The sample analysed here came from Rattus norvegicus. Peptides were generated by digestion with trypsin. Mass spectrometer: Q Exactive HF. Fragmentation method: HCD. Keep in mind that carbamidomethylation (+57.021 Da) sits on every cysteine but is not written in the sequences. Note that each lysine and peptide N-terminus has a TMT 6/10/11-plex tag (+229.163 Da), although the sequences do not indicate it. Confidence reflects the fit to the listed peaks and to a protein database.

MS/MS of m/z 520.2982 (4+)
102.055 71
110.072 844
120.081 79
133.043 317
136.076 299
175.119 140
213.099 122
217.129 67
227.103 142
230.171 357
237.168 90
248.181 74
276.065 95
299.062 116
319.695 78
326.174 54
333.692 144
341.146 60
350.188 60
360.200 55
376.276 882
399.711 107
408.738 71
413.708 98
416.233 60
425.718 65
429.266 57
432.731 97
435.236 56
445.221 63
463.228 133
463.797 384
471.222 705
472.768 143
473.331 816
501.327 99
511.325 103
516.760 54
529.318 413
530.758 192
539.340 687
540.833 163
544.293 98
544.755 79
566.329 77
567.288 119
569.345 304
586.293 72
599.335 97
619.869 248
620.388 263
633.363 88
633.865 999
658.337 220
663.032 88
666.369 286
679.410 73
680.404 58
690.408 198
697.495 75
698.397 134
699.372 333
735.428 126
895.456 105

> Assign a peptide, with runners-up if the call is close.
KQPNPGGELCYK
Confidence: 99%

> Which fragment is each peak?
102.055 = Imm-E | 133.043 = Imm-C(cam) | 136.076 = Imm-Y | 230.171 = whole tag | 341.146 = int PGGE | 350.188 = y3++ | 376.276 = y1+ | 463.797 = b4++ | 539.340 = y2+ | 540.833 = b6++ | 569.345 = b7++ | 633.865 = b8++ | 690.408 = b9++ | 699.372 = y3+

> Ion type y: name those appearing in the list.
y1, y2 and y3.

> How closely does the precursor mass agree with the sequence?
The calculated m/z comes out at 520.2972, for an error of +1.8 ppm.